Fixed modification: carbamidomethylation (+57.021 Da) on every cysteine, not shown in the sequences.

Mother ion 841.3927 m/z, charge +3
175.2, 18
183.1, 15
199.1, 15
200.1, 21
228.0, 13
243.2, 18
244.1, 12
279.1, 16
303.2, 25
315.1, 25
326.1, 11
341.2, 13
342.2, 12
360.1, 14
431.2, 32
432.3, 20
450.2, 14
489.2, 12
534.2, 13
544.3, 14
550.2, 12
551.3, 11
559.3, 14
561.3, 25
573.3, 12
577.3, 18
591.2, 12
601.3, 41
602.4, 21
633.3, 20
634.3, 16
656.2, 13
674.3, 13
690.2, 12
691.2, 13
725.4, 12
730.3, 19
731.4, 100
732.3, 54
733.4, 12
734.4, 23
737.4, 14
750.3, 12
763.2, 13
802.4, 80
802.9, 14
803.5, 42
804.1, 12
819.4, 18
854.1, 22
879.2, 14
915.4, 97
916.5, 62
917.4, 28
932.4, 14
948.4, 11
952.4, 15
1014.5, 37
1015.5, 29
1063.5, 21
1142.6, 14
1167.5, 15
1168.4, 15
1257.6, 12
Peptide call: AQDYVGDSSEDVNQVIAGLEEQR - 99%
Mods: none
Theoretical neutral mass: 2521.1569 Da
Precursor error: -0.2 ppm
Matched intensity: 48%
Protein match: Endonuclease MutS2 (mutS2, Q10ZB7)
Taxon: Trichodesmium erythraeum
Residues whose order the peaks leave open: A1-Q2, Y4-V5, G6-D11, V12-N13
What each peak is:
175.2, 18 y1
183.1, 15 n/a
199.1, 15 n/a
200.1, 21 b2
228.0, 13 n/a
243.2, 18 n/a
244.1, 12 n/a
279.1, 16 n/a
303.2, 25 y2
315.1, 25 b3
326.1, 11 n/a
341.2, 13 n/a
342.2, 12 n/a
360.1, 14 n/a
431.2, 32 n/a
432.3, 20 y3
450.2, 14 a4
489.2, 12 n/a
534.2, 13 n/a
544.3, 14 n/a
550.2, 12 n/a
551.3, 11 n/a
559.3, 14 b5-H2O
561.3, 25 y4
573.3, 12 n/a
577.3, 18 b5
591.2, 12 n/a
601.3, 41 n/a
602.4, 21 n/a
633.3, 20 n/a
634.3, 16 n/a
656.2, 13 n/a
674.3, 13 y5
690.2, 12 n/a
691.2, 13 n/a
725.4, 12 n/a
730.3, 19 n/a
731.4, 100 y6
732.3, 54 y6 isotope
733.4, 12 n/a
734.4, 23 n/a
737.4, 14 n/a
750.3, 12 n/a
763.2, 13 n/a
802.4, 80 y7
802.9, 14 n/a
803.5, 42 n/a
804.1, 12 n/a
819.4, 18 n/a
854.1, 22 n/a
879.2, 14 n/a
915.4, 97 y8
916.5, 62 y8 isotope
917.4, 28 n/a
932.4, 14 n/a
948.4, 11 n/a
952.4, 15 n/a
1014.5, 37 y9
1015.5, 29 y9 isotope
1063.5, 21 n/a
1142.6, 14 y10
1167.5, 15 b11
1168.4, 15 n/a
1257.6, 12 n/a

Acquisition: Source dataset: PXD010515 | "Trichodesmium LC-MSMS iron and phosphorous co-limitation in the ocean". Material from Trichodesmium erythraeum IMS101 was analysed. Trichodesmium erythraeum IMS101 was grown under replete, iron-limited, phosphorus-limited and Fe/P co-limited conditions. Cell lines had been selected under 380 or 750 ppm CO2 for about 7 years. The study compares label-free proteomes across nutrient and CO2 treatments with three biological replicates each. Proteins were proteolysed with trypsin. The peptides were measured on Orbitrap Fusion. Low-resolution MS/MS; allow 0.5 m/z on fragment masses.